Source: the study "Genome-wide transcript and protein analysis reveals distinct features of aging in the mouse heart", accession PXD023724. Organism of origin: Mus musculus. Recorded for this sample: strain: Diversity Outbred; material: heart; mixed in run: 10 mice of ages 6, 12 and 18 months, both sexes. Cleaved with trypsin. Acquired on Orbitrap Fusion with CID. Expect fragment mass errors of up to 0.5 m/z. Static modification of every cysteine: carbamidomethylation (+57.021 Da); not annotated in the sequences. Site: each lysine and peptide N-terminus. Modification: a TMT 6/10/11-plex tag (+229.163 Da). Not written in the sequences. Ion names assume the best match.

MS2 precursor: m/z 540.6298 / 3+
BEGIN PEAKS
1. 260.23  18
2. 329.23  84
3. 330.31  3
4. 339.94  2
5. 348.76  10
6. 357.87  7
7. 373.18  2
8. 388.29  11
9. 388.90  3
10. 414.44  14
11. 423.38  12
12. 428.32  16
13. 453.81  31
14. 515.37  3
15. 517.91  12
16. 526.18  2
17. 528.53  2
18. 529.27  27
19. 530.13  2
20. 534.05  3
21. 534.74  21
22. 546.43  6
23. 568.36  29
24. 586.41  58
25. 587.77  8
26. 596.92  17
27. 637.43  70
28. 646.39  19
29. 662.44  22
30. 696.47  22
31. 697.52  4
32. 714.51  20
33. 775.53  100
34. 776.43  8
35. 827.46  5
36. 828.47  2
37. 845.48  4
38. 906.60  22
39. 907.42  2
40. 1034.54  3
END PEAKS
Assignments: 329.23 = y_3; 428.32 = y_4; 529.27 = y_5; 586.41 = y_6; 357.87 = y_7^2; 845.48 = y_8; 423.38 = y_8^2; 515.37 = b_3; 662.44 = b_4; 775.53 = b_5; 388.29 = b_5^2; 906.60 = b_6; 453.81 = b_6^2; 1034.54 = b_7; 517.91 = b_7^2; 546.43 = b_8^2; 596.92 = b_9^2; 568.36 = y_6-H2O; 696.47 = y_7-H2O; 348.76 = y_7-H2O^2; 827.46 = y_8-H2O; 414.44 = y_8-H2O^2; 587.77 = b_9-H2O^2; 637.43 = b_10-H2O^2 or y_12-H2O^2; 646.39 = y_12^2 or b_10^2; 714.51 = y_7 or b_12-H2O^2; 534.74 = prec-H2O^3; 530.13 = y_5 iso1; 697.52 = y_7-H2O iso1; 776.43 = b_5 iso1; 907.42 = b_6 iso1
Match: VADFIMQGTVPGR
Probability: 99%
Mods: only the fixed ones
Molecular formula: C69[13C]4H119N18[15N]O20S
Mass error: -1.7 ppm
Backbone bonds with an ion: 8 of 12
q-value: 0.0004
Source protein: Myosin light chain kinase 3 (Mylk3, Q3UIZ8)
Residues: 140-152
Protein's organism: Mus musculus
Order not fixed by the main ion series: V1-D3, P11-R13